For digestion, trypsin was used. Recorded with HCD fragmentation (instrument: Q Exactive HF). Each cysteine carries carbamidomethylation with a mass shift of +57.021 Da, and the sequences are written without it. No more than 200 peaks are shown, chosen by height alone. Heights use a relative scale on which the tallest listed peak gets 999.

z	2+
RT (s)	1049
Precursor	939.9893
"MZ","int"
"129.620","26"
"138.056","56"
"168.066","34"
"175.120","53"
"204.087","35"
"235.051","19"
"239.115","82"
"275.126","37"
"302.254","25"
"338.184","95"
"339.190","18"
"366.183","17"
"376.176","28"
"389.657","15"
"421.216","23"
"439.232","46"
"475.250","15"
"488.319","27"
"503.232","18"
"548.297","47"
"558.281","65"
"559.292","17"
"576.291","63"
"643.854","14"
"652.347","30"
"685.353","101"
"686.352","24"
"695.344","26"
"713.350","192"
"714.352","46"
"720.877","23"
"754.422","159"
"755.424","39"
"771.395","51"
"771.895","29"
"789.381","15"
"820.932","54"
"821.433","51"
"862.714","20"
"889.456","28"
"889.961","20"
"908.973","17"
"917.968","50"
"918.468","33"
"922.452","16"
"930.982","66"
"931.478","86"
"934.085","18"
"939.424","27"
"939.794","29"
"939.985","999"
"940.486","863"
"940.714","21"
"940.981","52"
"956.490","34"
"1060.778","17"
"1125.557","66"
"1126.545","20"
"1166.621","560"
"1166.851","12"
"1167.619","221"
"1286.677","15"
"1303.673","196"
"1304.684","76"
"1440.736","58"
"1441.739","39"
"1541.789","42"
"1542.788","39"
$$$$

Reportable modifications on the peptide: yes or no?
No modifications to list.

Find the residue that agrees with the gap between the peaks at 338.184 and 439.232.
A gap of 101.048 fits threonine (T), residue mass 101.048.

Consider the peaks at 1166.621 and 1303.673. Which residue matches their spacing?
A residue mass of 137.059, that of histidine (H), matches the observed gap of 137.052.

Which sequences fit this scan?
THVTHHPISDHEVTLR [0.99]

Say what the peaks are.
m/z 175.120: y1
m/z 239.115: b2
m/z 275.126: HH internal
m/z 338.184: b3
m/z 339.190: b3 13C
m/z 376.176: THH internal
m/z 421.216: b4-H2O
m/z 439.232: b4
m/z 488.319: y4
m/z 548.297: a5
m/z 558.281: b5-H2O
m/z 576.291: b5
m/z 652.347: y11++
m/z 685.353: a6
m/z 686.352: a6 13C
m/z 695.344: b6-H2O
m/z 713.350: b6
m/z 714.352: b6 13C
m/z 720.877: y12++
m/z 754.422: y6
m/z 755.424: y6 13C
m/z 771.395: y13++
m/z 771.895: y13++ 13C
m/z 820.932: y14++
m/z 821.433: y14++ 13C
m/z 889.456: y15++
m/z 889.961: y15++ 13C
m/z 930.982: parent-H2O++
m/z 931.478: parent-NH3++
m/z 939.985: parent++
m/z 940.486: parent++ 13C
m/z 940.981: parent++ 13C2
m/z 956.490: y8
m/z 1125.557: b10
m/z 1166.621: y10
m/z 1167.619: y10 13C
m/z 1303.673: y11
m/z 1304.684: y11 13C
m/z 1440.736: y12
m/z 1441.739: y12 13C
m/z 1541.789: y13
m/z 1542.788: y13 13C

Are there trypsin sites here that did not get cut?
No missed sites.

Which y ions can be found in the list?
y1, y4, y6, y8, y10, y11, y12, y13, y14 and y15.